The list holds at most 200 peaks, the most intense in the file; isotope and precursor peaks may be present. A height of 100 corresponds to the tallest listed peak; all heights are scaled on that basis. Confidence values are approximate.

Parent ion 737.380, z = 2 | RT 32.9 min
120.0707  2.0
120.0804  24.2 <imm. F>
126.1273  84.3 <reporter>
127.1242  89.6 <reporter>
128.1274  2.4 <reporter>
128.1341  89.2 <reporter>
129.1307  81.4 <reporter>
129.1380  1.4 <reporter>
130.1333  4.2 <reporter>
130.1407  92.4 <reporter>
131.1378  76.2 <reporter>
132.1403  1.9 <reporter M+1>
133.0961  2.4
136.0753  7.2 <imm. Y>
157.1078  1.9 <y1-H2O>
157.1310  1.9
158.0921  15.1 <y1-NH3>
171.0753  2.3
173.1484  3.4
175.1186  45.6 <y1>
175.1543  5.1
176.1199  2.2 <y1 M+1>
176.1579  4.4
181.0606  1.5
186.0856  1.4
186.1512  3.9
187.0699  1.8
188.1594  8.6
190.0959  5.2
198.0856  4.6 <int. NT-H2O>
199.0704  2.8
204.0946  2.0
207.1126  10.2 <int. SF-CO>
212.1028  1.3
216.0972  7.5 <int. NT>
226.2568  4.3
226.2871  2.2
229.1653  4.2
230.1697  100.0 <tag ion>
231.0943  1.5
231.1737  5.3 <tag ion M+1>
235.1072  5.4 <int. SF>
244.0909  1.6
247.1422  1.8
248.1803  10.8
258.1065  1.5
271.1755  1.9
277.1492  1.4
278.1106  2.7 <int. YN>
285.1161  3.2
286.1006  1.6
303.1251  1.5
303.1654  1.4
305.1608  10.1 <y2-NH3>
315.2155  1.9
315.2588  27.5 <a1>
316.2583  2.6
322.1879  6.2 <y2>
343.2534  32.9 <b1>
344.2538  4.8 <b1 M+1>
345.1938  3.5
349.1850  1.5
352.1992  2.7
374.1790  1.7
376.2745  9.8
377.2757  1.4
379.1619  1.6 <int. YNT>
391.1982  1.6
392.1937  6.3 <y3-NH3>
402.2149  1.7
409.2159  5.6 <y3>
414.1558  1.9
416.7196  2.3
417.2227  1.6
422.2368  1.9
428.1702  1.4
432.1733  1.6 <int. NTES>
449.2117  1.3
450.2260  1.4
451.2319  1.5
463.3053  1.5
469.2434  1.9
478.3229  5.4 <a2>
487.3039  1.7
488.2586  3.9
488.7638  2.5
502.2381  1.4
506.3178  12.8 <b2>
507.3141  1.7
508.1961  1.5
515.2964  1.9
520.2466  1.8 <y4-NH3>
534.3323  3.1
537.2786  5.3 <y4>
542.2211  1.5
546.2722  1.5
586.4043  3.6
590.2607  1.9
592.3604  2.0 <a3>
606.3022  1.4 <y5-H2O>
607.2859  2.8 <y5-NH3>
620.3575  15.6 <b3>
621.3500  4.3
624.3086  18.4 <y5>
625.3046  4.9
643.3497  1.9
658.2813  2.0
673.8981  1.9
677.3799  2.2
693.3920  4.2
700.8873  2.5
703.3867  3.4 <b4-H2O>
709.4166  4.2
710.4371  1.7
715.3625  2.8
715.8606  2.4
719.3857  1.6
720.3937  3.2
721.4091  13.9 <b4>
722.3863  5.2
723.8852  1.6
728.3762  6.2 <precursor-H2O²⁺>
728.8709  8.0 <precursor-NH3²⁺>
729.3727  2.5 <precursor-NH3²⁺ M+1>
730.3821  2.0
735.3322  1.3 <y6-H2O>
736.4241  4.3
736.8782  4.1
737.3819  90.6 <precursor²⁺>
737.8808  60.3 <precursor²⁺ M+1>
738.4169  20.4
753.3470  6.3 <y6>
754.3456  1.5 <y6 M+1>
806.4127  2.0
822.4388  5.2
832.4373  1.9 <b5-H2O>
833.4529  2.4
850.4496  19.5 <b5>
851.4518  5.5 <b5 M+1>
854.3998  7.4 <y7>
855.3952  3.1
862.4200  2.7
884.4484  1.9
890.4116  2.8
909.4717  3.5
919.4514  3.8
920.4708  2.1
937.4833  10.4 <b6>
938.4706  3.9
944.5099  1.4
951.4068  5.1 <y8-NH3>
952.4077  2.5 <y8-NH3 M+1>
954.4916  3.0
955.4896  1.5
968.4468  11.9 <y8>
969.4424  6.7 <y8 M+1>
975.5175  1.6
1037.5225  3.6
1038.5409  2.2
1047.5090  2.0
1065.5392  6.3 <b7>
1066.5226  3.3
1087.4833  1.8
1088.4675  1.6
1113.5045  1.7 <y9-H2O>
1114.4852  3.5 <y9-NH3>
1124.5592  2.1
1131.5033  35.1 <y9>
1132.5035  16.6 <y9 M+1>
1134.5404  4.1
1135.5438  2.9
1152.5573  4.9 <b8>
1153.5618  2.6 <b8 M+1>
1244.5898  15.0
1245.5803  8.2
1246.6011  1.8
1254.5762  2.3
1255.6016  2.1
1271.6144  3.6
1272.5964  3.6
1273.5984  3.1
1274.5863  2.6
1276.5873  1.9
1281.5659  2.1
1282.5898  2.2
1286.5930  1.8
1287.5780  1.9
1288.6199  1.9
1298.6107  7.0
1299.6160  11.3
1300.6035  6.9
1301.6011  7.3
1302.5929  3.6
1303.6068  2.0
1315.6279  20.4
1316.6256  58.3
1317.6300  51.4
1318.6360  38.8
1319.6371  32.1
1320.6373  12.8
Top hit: [TMT6plex]-LYNTESQSFR, probability 0.99
Calculated monoisotopic mass: 1472.7462 Da; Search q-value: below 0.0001; Protein: Denticleless protein homolog (DTL, Q9NZJ0); Taxon: Homo sapiens; Neutral mass: 1472.745 Da; Order not fixed by the main ion series: none

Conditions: Sample species: Homo sapiens. Conditions of this sample: strain: SaOS-2; material: osteosarcoma cells; tmt mix: MST4 overexpression and empty vector control, three replicates each. Cleavage enzyme: trypsin. Instrument: Orbitrap Fusion, HCD.